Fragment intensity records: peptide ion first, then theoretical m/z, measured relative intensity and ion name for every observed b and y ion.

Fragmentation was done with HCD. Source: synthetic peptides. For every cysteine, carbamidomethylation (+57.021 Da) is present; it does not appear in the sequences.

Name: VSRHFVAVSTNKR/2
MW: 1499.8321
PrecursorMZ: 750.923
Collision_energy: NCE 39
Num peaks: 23
175.12 100 y1
303.21 9 y2
343.21 45 b3
399.22 13 b7++
448.76 6 b8++
480.27 6 b4
518.30 8 y4
579.82 10 y10++
605.34 18 y5
627.34 12 b5
657.87 9 y11++
704.40 13 y6
726.40 9 b6
775.44 48 y7
797.44 20 b7
874.51 55 y8
896.51 11 b8
983.54 8 b9
1021.58 49 y9
1084.59 6 b10
1158.64 48 y10
1198.63 12 b11
1326.73 19 b12

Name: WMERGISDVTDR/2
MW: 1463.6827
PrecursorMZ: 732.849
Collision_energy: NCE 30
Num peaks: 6
175.12 83 y1
490.26 100 y4
509.77 33 y9++
862.43 17 y8
975.44 100 b8
1290.58 50 b11

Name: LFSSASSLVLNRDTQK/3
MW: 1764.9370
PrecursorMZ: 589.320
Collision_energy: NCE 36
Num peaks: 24
147.11 22 y1
261.16 39 b2
275.17 6 y2
348.19 2 b3
376.22 19 y3
437.74 3 y7++
487.27 7 y8++
491.25 6 y4
543.82 10 y9++
587.33 11 y10++
630.85 19 y11++
647.35 8 y5
666.37 13 y12++
709.88 17 y13++
746.39 14 b14++
753.40 45 y14++
761.39 38 y6
826.93 7 y15++
874.47 100 y7
973.54 81 y8
1086.63 34 y9
1173.66 34 y10
1260.69 27 y11
1331.73 11 y12

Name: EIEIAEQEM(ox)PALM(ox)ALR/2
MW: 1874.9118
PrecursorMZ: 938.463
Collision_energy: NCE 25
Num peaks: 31
175.12 15 y1
243.13 16 b2
288.20 8 y2
359.24 19 y3
372.18 55 b3
485.26 22 b4
506.28 24 y4
556.30 20 b5
596.30 5 y10++
619.36 13 y5
660.82 4 y11++
685.34 13 b6
690.40 3 y6
696.34 7 y12++
752.88 14 y13++
787.45 100 y7
813.40 8 b7
817.40 10 y14++
934.48 35 y8
942.44 15 b8
1063.53 34 y9
1089.48 15 b9
1191.59 30 y10
1320.63 32 y11
1370.65 3 b12
1391.67 37 y12
1504.75 6 y13
1517.69 2 b13
1588.72 1 b14
1633.79 2 y14
1701.81 1 b15